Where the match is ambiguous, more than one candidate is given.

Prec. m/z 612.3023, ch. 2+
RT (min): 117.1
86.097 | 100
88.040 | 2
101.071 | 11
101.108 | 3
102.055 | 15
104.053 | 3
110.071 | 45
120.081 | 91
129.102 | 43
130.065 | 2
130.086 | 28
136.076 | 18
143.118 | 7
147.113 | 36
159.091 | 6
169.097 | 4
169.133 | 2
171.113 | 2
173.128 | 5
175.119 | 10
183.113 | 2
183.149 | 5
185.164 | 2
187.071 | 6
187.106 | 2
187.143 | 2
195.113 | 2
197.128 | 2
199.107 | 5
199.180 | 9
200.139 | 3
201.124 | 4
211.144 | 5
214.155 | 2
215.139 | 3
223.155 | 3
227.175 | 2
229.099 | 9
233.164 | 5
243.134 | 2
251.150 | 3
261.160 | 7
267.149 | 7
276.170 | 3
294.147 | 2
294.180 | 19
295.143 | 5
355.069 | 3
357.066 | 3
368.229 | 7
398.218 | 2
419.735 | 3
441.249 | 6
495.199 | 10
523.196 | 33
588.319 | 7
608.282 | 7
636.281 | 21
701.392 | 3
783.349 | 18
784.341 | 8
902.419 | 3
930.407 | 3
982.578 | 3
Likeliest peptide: C(pyrocam)LEHLFFFK
Estimated probability: 0.70
Lower-ranked matches: anything else (prob. 0.30)
Measured neutral mass: 1222.590 Da
Assignments:
86.097 | 100 [immonium L/I]
88.040 | 2 [?]
101.071 | 11 [?]
101.108 | 3 [immonium K]
102.055 | 15 [immonium E]
104.053 | 3 [?]
110.071 | 45 [immonium H]
120.081 | 91 [immonium F]
129.102 | 43 [y1-H2O]
130.065 | 2 [?]
130.086 | 28 [y1-NH3]
136.076 | 18 [?]
143.118 | 7 [?]
147.113 | 36 [y1]
159.091 | 6 [?]
169.097 | 4 [?]
169.133 | 2 [?]
171.113 | 2 [?]
173.128 | 5 [?]
175.119 | 10 [?]
183.113 | 2 [?]
183.149 | 5 [?]
185.164 | 2 [?]
187.071 | 6 [?]
187.106 | 2 [?]
187.143 | 2 [?]
195.113 | 2 [?]
197.128 | 2 [?]
199.107 | 5 [?]
199.180 | 9 [?]
200.139 | 3 [?]
201.124 | 4 [?]
211.144 | 5 [?]
214.155 | 2 [?]
215.139 | 3 [internal-LE-CO]
223.155 | 3 [internal-HL-CO]
227.175 | 2 [?]
229.099 | 9 [a2]
233.164 | 5 [internal-LF-CO]
243.134 | 2 [internal-LE]
251.150 | 3 [internal-HL]
261.160 | 7 [internal-LF]
267.149 | 7 [internal-FF-CO]
276.170 | 3 [y2-H2O]
294.147 | 2 [?]
294.180 | 19 [y2]
295.143 | 5 [internal-FF]
355.069 | 3 [?]
357.066 | 3 [?]
368.229 | 7 [?]
398.218 | 2 [internal-HLF]
419.735 | 3 [y6++]
441.249 | 6 [y3]
495.199 | 10 [a4]
523.196 | 33 [b4]
588.319 | 7 [y4]
608.282 | 7 [a5]
636.281 | 21 [b5]
701.392 | 3 [?]
783.349 | 18 [b6]
784.341 | 8 [?]
902.419 | 3 [a7]
930.407 | 3 [b7]
982.578 | 3 [?]

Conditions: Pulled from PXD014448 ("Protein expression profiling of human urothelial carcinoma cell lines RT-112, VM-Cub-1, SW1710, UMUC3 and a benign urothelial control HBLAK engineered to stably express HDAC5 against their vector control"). Biological source: Homo sapiens. Recorded for this sample: strain: SW1710; material: cultured cells; genotype: HDAC5 overexpression (lentiviral); health: urothelial carcinoma; medium: DMEM GlutaMAX with 10% fetal calf serum. Peptides were produced with trypsin as the protease. Note that the data were acquired on Q Exactive with HCD fragmentation.